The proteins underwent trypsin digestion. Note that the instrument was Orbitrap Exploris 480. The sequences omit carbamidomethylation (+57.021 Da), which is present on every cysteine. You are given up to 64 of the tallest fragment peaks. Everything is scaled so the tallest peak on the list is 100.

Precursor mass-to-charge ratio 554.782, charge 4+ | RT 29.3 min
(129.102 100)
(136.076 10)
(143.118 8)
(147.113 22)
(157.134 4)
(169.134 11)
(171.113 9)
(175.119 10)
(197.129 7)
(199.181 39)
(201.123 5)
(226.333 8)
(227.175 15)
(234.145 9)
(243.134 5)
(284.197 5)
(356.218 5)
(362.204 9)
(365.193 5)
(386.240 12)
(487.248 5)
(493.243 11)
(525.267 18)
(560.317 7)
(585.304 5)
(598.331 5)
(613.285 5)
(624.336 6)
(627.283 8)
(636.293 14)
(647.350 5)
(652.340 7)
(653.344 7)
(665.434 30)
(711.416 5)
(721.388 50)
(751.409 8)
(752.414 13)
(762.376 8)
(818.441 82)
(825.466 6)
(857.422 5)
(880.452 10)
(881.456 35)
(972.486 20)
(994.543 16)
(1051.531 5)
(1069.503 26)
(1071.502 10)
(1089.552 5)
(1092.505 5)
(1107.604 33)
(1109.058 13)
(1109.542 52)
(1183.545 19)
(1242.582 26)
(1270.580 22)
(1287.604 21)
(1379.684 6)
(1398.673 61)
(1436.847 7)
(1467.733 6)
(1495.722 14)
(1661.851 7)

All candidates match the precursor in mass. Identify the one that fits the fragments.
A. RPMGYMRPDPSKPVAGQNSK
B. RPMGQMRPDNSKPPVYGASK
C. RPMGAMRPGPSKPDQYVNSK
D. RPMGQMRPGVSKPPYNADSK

B, peptide RPMGQMRPDNSKPPVYGASK. Count of matched b and y ions: 2 for A, 13 for B, 3 for C and 3 for D.

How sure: 99%
Fragment ions:
147.113	y1
234.145	y2
362.204	y4
525.267	y5
624.336	y6
721.388	y7
818.441	y8
857.422	b7
1069.503	b9
1183.545	b10
1270.580	b11
1398.673	b12
1495.722	b13
129.102	y1-H2O
627.283	b11-NH3²⁺
1242.582	a11
1467.733	a13
585.304	PPVYGA internal
136.076	imm Y
Probably co-isolated: LLEVEHPAAK/2 at m/z 553.81, with b2 227.175, b3 356.218, y4 386.240, y6 652.340, y7 751.409, y8 880.452